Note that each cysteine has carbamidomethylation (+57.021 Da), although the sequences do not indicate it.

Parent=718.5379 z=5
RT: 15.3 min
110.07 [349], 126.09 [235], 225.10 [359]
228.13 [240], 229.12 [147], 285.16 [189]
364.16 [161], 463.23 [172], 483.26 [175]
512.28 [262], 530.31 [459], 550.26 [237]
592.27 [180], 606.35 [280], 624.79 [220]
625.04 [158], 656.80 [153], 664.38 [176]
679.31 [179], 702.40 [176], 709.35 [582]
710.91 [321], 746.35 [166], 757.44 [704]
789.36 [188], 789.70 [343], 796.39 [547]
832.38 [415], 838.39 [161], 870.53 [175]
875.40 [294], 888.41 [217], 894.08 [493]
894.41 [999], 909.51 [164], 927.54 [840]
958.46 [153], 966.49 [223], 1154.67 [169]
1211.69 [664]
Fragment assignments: y4 at 483.26, y6 +PE at 709.35, y7 +S at 796.39, y9 +GL at 966.49, b2 +SH at 225.10, b19 3+ at 746.35, b20 3+ +E at 789.36, b21 3+ +E at 832.38, b23 3+ +QG at 894.08, y2-H2O at 229.12, internal PEH at 364.16, internal PEHV at 463.23, internal PEHVE at 592.27, imm. H at 110.07, b20 3+ isotope at 789.70
Ranked matches:
1. SHEVYRQQLHGQEQGHHGQEEQGLSPEHVEV (fairly high, 90%)
Modifications: none
Chemical formula: C151H226N50O53
Monoisotopic mass: 3587.6526 Da
Precursor error: +0.1 ppm
Intensity explained: 37%
Cleavages seen: 9 of 30
Species: Homo sapiens
Precursor neutral mass: 3587.653 Da
Peptide ends: one end was not made by the enzyme

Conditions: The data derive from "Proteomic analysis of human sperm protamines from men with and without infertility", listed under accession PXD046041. The specimen is from Homo sapiens. Sample details: material: sperm; extract: acid-extracted protamines, gel bands of protamine 1 and 2. Protein cleavage by trypsin. Acquisition was done on Orbitrap Fusion Lumos.